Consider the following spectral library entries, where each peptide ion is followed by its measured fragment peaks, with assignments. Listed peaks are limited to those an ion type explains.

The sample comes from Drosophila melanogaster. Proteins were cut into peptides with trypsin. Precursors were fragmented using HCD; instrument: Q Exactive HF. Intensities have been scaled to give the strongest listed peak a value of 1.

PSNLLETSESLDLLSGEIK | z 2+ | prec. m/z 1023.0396
	147.113/0.16 y1
	185.093/0.08 b2
	200.139/0.09 internal NL-CO
	202.081/0.05 internal SN
	227.175/0.05 internal LL
	228.133/0.09 internal NL
	260.197/0.23 y2
	274.105/0.07 internal SGE
	281.124/0.34 b3-H2O
	299.135/1.00 b3
	315.168/0.06 internal SNL
	341.218/0.05 internal NLL
	384.225/0.66 a4
	394.212/0.05 b4-H2O
	395.196/0.07 b4-NH3
	412.219/0.94 b4
	446.262/0.17 y4
	497.310/0.20 a5
	508.277/0.10 b5-NH3
	525.303/0.24 b5
	533.292/0.46 y5
	637.318/0.05 b6-NH3
	646.378/0.20 y6
	654.351/0.18 b6
	737.386/0.08 b7-H2O
	755.398/0.09 b7
	759.465/0.28 y7
	874.486/0.23 y8
	987.567/0.09 y9
	1074.598/0.25 y10
	1203.647/0.30 y11
	1290.687/0.54 y12
	1374.706/0.06 y13-NH3
	1391.724/0.66 y13
	1502.761/0.19 y14-H2O
	1503.742/0.07 y14-NH3
	1520.776/0.84 y14
	1633.864/0.46 y15
Match confidence: very high

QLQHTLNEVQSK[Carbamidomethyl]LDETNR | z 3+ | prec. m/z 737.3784
	175.120/0.17 y1
	214.155/0.21 a2
	224.139/0.16 b2-H2O
	228.134/0.09 internal LN
	242.149/0.10 b2
	244.094/0.10 internal NE
	352.199/0.15 b3-H2O
	370.208/0.11 b3
	390.212/0.18 y3
	466.744/0.17 y7^2
	473.743/0.27 b8-H2O^2
	482.748/0.11 b8^2
	490.241/0.13 b4-NH3
	510.262/0.23 y8^2
	519.253/0.47 y4
	565.283/0.12 y9-H2O^2
	565.779/0.20 y9-NH3^2
	574.283/0.10 y9^2
	591.285/0.15 b5-NH3
	623.823/0.15 y10^2
	634.279/0.68 y5
	679.335/0.10 y11-H2O^2
	704.372/0.13 b6-NH3
	731.373/0.36 precursor-H2O^3
	731.704/0.89 precursor-NH3^3
	745.364/0.11 y12^2
	745.868/0.14 y12^2 13C
	747.365/1.00 y6
	801.907/0.12 y13^2
	818.422/0.19 b7-NH3
	852.433/0.22 y14^2
	911.955/0.10 y15-H2O^2
	920.970/0.23 y15^2
	932.484/0.31 y7
	946.475/0.13 b8-H2O
	947.463/0.45 b8-NH3
	964.482/0.16 b8
	975.990/0.09 y16-H2O^2
	976.489/0.21 y16-NH3^2
	984.983/0.09 y16^2
	1019.516/0.83 y8
	1045.542/0.16 b9-H2O
	1046.541/0.22 b9-NH3
	1063.548/0.11 b9
	1129.560/0.13 y9-H2O
	1130.547/0.22 y9-NH3
	1147.571/0.49 y9
	1174.582/0.14 b10-NH3
	1246.634/0.11 y10
Match confidence: high

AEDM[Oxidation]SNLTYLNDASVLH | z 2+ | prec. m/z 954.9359
	156.077/0.86 y1
	173.093/0.14 a2
	201.088/0.14 b2
	235.075/0.07 internal M[Oxidation]S
	251.151/0.08 y2-H2O
	263.070/0.28 internal DM[Oxidation]
	269.161/0.55 y2
	316.113/0.45 b3
	349.117/0.08 internal M[Oxidation]SN
	368.229/0.17 y3
	455.264/0.27 y4
	463.145/0.15 b4
	526.301/0.32 y5
	532.172/0.09 b5-H2O
	550.182/0.09 b5
	641.323/0.15 y6
	646.213/0.08 b6-H2O
	647.201/0.09 b6-NH3
	755.372/0.47 y7
	760.292/0.11 b7-NH3
	777.309/0.17 b7
	846.397/0.10 y15-NH3^2
	860.354/0.09 b8-H2O
	868.455/0.49 y8
	1031.521/0.60 y9
	1132.565/1.00 y10
	1245.646/0.30 y11
	1446.724/0.19 y13
Match confidence: very high

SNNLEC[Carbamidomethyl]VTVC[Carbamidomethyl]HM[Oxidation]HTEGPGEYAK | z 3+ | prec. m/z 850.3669
	185.056/0.18 b2-NH3
	200.139/0.16 y2-H2O
	202.083/1.00 b2
	218.150/0.08 y2
	228.134/0.11 internal NL
	229.093/0.06 internal NN
	299.098/0.20 b3-NH3
	316.126/0.49 b3
	361.153/0.08 internal C[Carbamidomethyl]VT
	381.213/0.22 y3
	401.212/0.11 a4
	429.208/0.17 b4
	558.260/0.07 b5
	664.328/0.21 y6
	721.350/0.41 y7
	766.816/0.18 y13^2
	834.878/0.09 y15-CH4SO^2
	866.875/0.35 y15^2
	884.403/0.10 y16-CH4SO^2
	916.413/0.19 y16^2
	951.436/0.30 y9
	964.420/0.29 y17-CH4SO^2
	987.919/0.09 y17-NH3^2
	996.420/0.27 y17^2
	1028.942/0.29 y18-CH4SO^2
	1051.923/0.07 y18-H2O^2
	1060.941/0.34 y18^2
	1088.498/0.26 y10
	1117.486/0.08 y19^2
	1235.518/0.09 y11
Match confidence: very high